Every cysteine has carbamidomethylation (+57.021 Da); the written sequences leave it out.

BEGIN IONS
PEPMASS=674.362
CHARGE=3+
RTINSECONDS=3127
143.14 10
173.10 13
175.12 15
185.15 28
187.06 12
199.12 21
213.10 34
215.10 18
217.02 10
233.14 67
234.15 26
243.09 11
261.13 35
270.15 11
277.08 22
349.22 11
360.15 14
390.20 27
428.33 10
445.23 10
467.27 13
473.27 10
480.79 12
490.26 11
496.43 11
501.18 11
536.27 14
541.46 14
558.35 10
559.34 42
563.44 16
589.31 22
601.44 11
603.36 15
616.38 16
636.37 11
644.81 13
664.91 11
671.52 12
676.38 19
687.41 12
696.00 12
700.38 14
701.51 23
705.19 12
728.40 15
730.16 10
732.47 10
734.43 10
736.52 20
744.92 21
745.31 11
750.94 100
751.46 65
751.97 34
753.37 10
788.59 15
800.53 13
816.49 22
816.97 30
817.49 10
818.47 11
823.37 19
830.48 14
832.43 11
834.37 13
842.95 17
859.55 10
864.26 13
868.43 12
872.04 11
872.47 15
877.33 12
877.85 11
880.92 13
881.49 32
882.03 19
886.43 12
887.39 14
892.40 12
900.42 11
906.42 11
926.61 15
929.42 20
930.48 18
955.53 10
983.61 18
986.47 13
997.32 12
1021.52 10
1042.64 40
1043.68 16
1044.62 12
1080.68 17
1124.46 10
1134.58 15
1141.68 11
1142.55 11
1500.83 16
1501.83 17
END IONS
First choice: IFEMPDFVLELKPISDK (99%)
PTMs: none | Chemical formula: C95H149N19O27S | Theoretical neutral mass: 2020.0591 Da | Matched intensity: 28% | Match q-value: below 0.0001 | Source protein: Ig family protein (Nmar_0231, A9A2Z9) | Protein positions: 121-137 | Order taken from the database: I1-F2, P5-D6, L9-E10, P13-I14, S15-K17
What each peak is: 175.12: y(3)++, 233.14: a(2)+, 261.13: b(2)+, 349.22: y(3)+, 390.20: b(3)+, 445.23: y(4)-NH3+, 490.26: b(8)++, 559.34: y(5)+, 644.81: y(11)++, 687.41: y(6)+, 750.94: y(13)++, 800.53: y(7)+, 816.49: y(14)++, 880.92: y(15)++ or b(15)++, 1042.64: y(9)+, 1043.68: y(9)+ M+1, 1141.68: y(10)+, 1500.83: y(13)+, 1501.83: y(13)+ M+1

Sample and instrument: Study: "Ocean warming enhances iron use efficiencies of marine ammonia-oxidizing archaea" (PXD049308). The sample was prepared from Nitrosopumilus maritimus SCM1. Conditions of this sample: strain: SCM1; material: whole cells; medium: trace metal clean medium with 1 mM ammonia. The proteins were cleaved with trypsin. The experiment used Orbitrap Fusion as its mass spectrometer. Fragments were measured at unit resolution, so match them within 0.5 m/z.